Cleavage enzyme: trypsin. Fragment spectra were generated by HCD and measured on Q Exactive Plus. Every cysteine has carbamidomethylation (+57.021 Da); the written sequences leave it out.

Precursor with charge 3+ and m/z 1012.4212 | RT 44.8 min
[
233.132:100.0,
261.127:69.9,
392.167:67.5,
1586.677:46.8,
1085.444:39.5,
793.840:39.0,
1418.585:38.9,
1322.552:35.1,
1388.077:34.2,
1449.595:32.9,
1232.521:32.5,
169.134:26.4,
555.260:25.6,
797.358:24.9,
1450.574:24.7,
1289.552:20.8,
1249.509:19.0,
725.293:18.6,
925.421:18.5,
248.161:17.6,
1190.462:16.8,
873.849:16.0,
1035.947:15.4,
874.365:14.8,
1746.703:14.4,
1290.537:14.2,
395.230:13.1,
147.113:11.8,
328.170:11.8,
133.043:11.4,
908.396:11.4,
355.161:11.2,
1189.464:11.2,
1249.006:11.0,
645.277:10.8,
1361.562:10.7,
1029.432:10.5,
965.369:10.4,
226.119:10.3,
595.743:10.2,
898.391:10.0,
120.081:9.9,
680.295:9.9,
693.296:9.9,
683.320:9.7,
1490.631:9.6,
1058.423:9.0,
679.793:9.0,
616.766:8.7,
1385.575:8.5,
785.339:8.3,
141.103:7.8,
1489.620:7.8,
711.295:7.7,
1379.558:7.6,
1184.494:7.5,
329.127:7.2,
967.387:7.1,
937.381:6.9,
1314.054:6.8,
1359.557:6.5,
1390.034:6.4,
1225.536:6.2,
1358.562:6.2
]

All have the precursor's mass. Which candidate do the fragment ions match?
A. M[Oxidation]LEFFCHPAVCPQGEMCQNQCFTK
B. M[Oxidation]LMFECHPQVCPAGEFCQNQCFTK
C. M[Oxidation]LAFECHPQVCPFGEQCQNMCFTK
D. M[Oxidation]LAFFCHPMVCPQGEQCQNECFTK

It is B, M[Oxidation]LMFECHPQVCPAGEFCQNQCFTK.

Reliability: high, 99%
Peak assignments:
  120.081 imm(F)
  133.043 imm(C(cam))
  147.113 y1
  226.119 internal-PQ
  233.132 a2
  248.161 y2
  261.127 b2
  328.170 b3-CH4SO
  329.127 internal-CPA
  355.161 internal-PAGE
  392.167 b3
  395.230 y3
  555.260 y4
  595.743 b9^2
  616.766 y9^2
  645.277 b10^2
  683.320 y5
  725.293 b11^2
  793.840 y13^2
  797.358 y6
  873.849 y14^2
  908.396 y7-NH3
  925.421 y7
  965.369 b7
  967.387 b16-NH3^2
  1035.947 y17^2
  1085.444 y8
  1184.494 y19^2
  1232.521 y9
  1249.006 y20^2
  1249.509 y20^2 iso1
  1289.552 b10
  1322.552 y21^2
  1361.562 y10
  1379.558 y22-NH3^2
  1385.575 b11-CH4SO
  1388.077 y22^2
  1418.585 y11
  1489.620 y12
  1490.631 y12 iso1
  1586.677 y13
  1746.703 y14